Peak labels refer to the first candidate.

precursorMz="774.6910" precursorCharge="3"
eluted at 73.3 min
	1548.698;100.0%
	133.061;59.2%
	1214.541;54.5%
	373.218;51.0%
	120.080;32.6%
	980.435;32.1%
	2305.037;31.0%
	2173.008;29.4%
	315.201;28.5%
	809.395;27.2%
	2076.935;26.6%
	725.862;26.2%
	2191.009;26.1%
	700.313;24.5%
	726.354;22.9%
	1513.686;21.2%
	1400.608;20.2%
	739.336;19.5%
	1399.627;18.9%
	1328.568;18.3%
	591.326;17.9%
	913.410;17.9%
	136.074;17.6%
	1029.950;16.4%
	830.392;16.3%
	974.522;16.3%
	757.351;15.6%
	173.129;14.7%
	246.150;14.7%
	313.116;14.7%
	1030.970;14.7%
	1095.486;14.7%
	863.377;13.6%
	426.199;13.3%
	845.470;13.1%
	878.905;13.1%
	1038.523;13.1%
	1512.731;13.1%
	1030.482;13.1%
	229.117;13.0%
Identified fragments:
y1 +N: 133.061
y2 +I: 246.150
b2 +VE: 229.117
b7++: 426.199
b8 +E: 980.435
b10 +YA: 1214.541
b11 +N: 1328.568
b12 +A: 1399.627
b12++: 700.313
b18: 2076.935
b19++ +I: 1095.486
b16-NH3++: 913.410
b18-H2O++: 1029.950
b19-NH3: 2173.008
imm. F: 120.080
imm. Y: 136.074
Peptide: VEEINHEEYANALNESFSIN
Posterior probability: 90%
Alternative assignments: none
Elemental formula: C100H148N26O38
Calculated mass: 2321.0448 Da
Backbone bonds with an ion: 8 of 19
Observed mass: 2321.051 Da
Specificity: one end was not made by the enzyme
Stretches of unproven order: V1-E2, E3-E7, Y9-A10, L13-S18

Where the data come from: Sample details: organism: Physcomitrella patens. Protease for the digest: trypsin. The measurements were made on TripleTOF 5600.